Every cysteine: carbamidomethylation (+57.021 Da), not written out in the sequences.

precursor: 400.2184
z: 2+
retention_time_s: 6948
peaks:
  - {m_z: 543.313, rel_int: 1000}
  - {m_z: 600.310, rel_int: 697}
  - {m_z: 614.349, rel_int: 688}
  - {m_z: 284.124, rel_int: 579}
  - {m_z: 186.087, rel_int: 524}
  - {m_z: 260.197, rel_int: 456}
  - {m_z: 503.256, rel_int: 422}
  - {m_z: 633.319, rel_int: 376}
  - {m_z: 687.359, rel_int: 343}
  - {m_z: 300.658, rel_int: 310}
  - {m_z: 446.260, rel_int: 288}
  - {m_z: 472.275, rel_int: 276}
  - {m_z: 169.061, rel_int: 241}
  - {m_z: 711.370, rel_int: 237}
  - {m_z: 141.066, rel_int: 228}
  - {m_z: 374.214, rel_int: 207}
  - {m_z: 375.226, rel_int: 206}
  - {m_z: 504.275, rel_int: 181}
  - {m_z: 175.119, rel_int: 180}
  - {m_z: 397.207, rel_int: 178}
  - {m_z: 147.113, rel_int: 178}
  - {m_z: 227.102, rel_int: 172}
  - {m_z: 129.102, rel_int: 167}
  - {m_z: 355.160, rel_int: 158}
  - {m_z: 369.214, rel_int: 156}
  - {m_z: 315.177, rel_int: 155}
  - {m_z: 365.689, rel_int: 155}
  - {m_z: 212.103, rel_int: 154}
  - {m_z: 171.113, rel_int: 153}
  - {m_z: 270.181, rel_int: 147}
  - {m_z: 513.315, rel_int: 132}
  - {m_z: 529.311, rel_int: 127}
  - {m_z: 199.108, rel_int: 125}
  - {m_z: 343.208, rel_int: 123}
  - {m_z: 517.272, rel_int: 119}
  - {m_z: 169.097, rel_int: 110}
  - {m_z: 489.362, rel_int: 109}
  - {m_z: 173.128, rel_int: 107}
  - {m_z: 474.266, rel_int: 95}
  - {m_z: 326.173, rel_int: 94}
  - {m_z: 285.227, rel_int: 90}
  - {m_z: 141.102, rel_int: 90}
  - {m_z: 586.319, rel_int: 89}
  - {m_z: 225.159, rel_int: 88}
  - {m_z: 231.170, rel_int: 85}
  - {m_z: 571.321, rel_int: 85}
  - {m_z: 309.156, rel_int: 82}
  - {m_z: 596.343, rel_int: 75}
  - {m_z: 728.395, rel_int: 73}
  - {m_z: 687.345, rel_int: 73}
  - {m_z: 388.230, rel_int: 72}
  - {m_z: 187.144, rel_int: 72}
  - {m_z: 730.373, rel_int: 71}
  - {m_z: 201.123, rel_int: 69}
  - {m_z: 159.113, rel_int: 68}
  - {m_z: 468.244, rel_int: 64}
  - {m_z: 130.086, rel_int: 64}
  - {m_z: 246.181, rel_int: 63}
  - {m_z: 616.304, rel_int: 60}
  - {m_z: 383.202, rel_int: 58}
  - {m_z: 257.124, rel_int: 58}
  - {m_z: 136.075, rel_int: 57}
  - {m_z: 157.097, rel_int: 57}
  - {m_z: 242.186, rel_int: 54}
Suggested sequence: ANAPADLK
Conf.: 0.99
Elemental formula: C34H58N10O12
Theoretical neutral mass: 798.4236 Da
Precursor mass error: -1.6 ppm
Matched intensity: 43%
Backbone bonds with an ion: 7 of 7
Measured neutral mass: 798.422 Da
Assigned peaks: {"129.10": "y1-H2O", "130.09": "y1-NH3", "147.11": "y1", "169.06": "b2-NH3", "186.09": "b2", "242.19": "y2-H2O", "257.12": "b3", "260.20": "y2", "284.12": "internal-PAD", "355.16": "internal-APAD", "375.23": "y3", "397.21": "internal-PADL", "446.26": "y4", "543.31": "y5", "596.34": "y6-H2O", "614.35": "y6", "711.37": "y7-NH3", "728.40": "y7"}

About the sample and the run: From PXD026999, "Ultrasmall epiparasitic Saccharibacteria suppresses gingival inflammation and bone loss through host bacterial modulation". Source species: Schaalia odontolytica. Cells grown 24 h in BHI; SDS boiling, freeze-thaw and washes to purify cell walls; mutanolysin release of cell wall proteins; FASP trypsin digestion; C18 cleanup; nanoLC-MS/MS on Orbitrap Fusion. The sample: material: cell wall; medium: brain heart infusion (BHI) broth; time: 24 h growth; extract: mutanolysin-released cell wall proteins. Digestion: trypsin. Spectra were acquired on Orbitrap Fusion.